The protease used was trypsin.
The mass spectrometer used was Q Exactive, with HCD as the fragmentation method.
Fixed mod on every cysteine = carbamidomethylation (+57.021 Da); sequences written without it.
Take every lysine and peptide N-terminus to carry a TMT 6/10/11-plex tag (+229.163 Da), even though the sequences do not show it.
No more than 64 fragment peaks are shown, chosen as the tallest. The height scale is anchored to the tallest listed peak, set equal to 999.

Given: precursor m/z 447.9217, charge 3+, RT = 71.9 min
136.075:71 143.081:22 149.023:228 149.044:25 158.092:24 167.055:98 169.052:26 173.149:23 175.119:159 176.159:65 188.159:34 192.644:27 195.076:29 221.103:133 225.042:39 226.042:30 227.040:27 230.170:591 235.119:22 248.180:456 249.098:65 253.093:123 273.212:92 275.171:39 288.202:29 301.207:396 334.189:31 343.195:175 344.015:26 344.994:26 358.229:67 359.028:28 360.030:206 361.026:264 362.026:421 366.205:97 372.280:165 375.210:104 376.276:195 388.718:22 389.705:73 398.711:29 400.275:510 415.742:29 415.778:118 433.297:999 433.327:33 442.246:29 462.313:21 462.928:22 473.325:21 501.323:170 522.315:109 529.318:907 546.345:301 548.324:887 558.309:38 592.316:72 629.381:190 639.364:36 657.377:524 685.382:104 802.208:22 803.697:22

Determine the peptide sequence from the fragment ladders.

Precursor (3+) at m/z 447.9217: neutral mass 1340.743 Da.

y series from the C-terminal end, starting value H2O + H+ (19.018):
y1 376.276: +357.258 = K(+229.16)
y2 433.297: +57.021 = G
y3 548.324: +115.027 = maybe D
y4 685.382: +137.058 = H
Between the last y ion and the whole peptide (MH+): 656.37 = an open gap

In the b series, reading runs from the N-terminus and begins at a proton (1.007):
b1 301.207: +300.200 = A with the terminal +229.16
b2 400.275: +99.068 = V
b3 529.318: +129.043 = E
b4 657.377: +128.059 = Q

These steps get as far as AVEQH(115.027 Da)GK, leaving the gaps open.

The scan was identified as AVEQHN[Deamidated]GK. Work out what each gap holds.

115.027: N[Deamidated], 115.027 by calculation
The whole peptide comes to 1340.745 Da, against 1340.743 measured.

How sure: almost certain
Assigned peaks:
433.297 → y2+
529.318 → b3+
548.324 → y3+
230.170 → intact tag
657.377 → b4+
400.275 → b2+
301.207 → b1+
376.276 → y1+
629.381 → a4+
343.195 → y4++
501.323 → a3+
372.280 → a2+
253.093 → internal-HN[Deamidated]
685.382 → y4+
273.212 → a1+
639.364 → b4-H2O+
398.711 → y5-NH3++
442.246 → parent-NH3+++
388.718 → b5-H2O++